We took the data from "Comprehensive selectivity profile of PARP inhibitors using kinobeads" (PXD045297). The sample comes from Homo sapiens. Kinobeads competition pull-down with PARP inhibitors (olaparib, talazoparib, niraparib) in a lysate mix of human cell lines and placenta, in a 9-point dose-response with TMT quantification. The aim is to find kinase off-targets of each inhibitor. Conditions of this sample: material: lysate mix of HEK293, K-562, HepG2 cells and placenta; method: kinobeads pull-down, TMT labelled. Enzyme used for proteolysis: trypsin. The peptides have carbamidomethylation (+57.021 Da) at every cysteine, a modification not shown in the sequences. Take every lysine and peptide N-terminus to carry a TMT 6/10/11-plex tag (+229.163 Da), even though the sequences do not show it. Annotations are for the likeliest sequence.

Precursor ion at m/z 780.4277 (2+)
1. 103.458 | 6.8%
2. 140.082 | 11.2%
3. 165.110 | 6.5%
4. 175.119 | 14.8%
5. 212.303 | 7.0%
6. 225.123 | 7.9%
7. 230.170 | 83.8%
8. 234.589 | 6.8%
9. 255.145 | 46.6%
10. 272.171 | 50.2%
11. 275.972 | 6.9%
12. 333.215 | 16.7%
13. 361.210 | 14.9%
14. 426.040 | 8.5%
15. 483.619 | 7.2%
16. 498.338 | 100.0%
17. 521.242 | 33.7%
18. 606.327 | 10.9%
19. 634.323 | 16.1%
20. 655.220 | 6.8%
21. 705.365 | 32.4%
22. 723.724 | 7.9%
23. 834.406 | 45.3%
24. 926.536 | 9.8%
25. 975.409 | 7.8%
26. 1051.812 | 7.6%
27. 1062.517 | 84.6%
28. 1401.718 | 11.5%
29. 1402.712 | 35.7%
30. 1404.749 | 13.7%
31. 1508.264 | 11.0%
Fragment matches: {"y4": 498.338, "b7": 1062.517, "tag ion": 230.170, "y2": 272.171, "y2-NH3": 255.145, "b5": 834.406, "b2": 521.242, "b4": 705.365, "a1": 333.215, "b3": 634.323, "b1": 361.210, "y1": 175.119, "a3": 606.327, "y8": 926.536}
Best match: MCIAEIDLIPR (confidence 99%)
Mods: only the fixed ones; Calculated monoisotopic mass: 1558.8414 Da; Precursor error: -0.4 ppm; Share of listed intensity explained: 77%; Cleavages seen: 8 of 10; Protein: TGF-beta receptor type-1 (TGFBR1, P36897); Organism: Homo sapiens; Order not shown by the fragments: I6-D7